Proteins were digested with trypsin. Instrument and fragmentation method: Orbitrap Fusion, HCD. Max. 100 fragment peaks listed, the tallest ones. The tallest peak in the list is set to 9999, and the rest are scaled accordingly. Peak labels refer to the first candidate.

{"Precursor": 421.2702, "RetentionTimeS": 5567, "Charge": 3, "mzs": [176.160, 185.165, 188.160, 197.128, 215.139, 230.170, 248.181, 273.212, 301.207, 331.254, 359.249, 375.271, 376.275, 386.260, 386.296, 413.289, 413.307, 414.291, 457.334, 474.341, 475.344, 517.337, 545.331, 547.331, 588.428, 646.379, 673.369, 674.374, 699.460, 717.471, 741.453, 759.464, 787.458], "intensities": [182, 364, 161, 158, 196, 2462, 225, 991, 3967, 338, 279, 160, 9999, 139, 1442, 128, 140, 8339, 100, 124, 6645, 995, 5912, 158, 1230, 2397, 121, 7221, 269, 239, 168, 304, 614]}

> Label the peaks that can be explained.
mz,ion
376.275,y(1) +K(tmt)
475.344,y(2) +V
588.428,y(3) +L
717.471,y(4) +E
301.207,b(1) +(tmt)-A
414.291,b(2) +L
545.331,b(3) +M
674.374,b(4) +E
787.458,b(5) +L
359.249,y(1)-NH3
457.334,y(2)-H2O
699.460,y(4)-H2O
273.212,a(1)
386.296,a(2)
517.337,a(3)
646.379,a(4)
759.464,a(5)
230.170,cleaved tag

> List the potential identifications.
(tmt)-ALMELVK(tmt), probability 0.99

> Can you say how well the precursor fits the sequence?
The calculated value is m/z 421.2700, and the resulting error is +0.5 ppm.